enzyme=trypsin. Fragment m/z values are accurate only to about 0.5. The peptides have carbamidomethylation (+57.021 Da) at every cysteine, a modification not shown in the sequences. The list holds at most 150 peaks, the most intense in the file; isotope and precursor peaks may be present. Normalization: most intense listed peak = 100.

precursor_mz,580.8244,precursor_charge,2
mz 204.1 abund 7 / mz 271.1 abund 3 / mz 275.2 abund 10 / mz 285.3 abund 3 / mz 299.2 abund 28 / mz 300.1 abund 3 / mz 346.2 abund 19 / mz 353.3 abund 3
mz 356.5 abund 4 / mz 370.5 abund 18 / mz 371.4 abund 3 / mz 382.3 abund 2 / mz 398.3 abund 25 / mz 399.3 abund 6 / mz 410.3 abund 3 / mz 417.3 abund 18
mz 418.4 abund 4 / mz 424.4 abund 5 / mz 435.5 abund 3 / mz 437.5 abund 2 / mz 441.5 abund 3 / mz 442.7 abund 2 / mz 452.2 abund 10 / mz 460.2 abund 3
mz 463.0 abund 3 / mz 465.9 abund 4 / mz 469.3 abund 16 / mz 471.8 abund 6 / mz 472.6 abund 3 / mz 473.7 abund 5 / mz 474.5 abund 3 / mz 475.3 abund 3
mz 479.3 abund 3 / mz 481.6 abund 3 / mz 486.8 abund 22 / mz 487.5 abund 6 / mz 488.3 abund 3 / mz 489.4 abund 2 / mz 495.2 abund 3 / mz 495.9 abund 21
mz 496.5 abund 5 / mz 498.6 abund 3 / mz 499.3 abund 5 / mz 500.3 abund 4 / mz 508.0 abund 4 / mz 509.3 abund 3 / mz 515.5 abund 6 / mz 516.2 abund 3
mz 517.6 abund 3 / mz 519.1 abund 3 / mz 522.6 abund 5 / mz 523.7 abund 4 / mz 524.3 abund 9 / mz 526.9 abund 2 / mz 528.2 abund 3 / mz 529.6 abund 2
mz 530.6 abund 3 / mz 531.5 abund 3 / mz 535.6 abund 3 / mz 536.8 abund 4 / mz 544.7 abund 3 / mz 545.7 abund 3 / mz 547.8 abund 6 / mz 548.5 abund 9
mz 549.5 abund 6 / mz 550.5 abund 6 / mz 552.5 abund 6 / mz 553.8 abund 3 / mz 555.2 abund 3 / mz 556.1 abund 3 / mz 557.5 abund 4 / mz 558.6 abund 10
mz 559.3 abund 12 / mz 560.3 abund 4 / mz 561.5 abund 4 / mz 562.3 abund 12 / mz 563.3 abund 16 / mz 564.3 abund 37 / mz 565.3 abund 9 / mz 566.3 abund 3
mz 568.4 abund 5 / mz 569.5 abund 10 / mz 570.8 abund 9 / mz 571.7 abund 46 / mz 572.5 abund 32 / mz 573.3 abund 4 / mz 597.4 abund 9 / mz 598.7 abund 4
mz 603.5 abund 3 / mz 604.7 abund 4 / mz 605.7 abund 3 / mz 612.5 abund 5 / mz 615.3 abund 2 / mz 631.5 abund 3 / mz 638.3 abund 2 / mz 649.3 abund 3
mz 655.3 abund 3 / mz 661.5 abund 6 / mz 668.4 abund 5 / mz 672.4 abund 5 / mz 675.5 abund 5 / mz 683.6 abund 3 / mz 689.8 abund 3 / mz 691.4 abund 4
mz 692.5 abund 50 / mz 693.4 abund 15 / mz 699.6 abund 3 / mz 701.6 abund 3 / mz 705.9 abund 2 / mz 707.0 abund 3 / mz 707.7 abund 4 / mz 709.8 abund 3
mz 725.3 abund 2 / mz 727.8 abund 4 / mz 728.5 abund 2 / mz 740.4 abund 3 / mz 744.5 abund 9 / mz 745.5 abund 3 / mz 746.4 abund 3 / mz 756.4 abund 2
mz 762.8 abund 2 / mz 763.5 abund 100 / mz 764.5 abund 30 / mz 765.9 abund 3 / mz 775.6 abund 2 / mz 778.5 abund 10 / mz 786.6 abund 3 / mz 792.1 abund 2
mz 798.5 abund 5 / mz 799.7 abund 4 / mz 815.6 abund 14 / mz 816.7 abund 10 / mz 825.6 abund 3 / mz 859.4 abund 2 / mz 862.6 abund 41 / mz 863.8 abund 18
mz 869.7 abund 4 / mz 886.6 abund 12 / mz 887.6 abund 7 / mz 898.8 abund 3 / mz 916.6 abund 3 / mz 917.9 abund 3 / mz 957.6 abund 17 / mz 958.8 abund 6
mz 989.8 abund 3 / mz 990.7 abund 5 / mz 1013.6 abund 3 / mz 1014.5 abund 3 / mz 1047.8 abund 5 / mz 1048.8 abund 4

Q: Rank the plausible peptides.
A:
1) IGQVAQFAAAGK	99%

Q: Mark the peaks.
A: [(204.1, "y2"), (275.2, "y3"), (299.2, "b3"), (346.2, "y4"), (398.3, "b4"), (417.3, "y5"), (418.4, "y5 13C"), (469.3, "b5"), (495.9, "y10++"), (524.3, "y11++"), (564.3, "y6"), (565.3, "y6 13C"), (569.5, "a6"), (571.7, "p-H2O++"), (597.4, "b6"), (692.5, "y7"), (693.4, "y7 13C"), (744.5, "b7"), (763.5, "y8"), (764.5, "y8 13C"), (798.5, "b8-NH3"), (815.6, "b8"), (816.7, "b8 13C"), (862.6, "y9"), (886.6, "b9"), (887.6, "b9 13C"), (957.6, "b10")]

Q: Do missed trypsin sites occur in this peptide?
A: There are none.